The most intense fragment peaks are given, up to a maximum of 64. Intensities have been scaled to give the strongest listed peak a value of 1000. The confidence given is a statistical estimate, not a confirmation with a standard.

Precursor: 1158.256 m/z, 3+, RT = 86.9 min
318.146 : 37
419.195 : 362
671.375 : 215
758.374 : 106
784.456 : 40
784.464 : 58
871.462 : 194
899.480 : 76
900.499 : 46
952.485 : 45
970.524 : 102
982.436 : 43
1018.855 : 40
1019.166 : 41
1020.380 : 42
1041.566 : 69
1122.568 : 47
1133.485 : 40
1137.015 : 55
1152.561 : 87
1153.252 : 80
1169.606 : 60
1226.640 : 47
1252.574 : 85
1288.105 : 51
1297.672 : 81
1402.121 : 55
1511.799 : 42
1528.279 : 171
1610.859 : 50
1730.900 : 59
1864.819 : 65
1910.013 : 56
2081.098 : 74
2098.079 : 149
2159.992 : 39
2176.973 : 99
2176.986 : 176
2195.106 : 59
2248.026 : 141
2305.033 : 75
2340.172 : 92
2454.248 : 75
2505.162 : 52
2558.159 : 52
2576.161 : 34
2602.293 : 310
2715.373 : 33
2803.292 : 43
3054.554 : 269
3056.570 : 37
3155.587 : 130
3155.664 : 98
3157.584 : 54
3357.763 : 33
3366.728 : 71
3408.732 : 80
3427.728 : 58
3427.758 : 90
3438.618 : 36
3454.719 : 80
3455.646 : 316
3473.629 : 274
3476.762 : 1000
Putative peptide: [+57.0215]-M[+15.9949]ITPELIPSPFAAQGDKDPIPQTSSTGFANLR (about even, 40%)
Neutral mass: 3471.746 Da
Peak identities: {"318.146": "b2", "419.195": "b3", "758.374": "b6", "871.462": "b7", "952.485": "y9", "1018.855": "y29^3+", "2195.106": "b20", "2602.293": "y25", "2715.373": "y26", "3054.554": "y29", "3155.587": "y30"}

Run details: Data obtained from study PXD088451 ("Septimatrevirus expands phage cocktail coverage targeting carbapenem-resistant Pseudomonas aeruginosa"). Protease for the digest: trypsin. Recorded on timsTOF HT.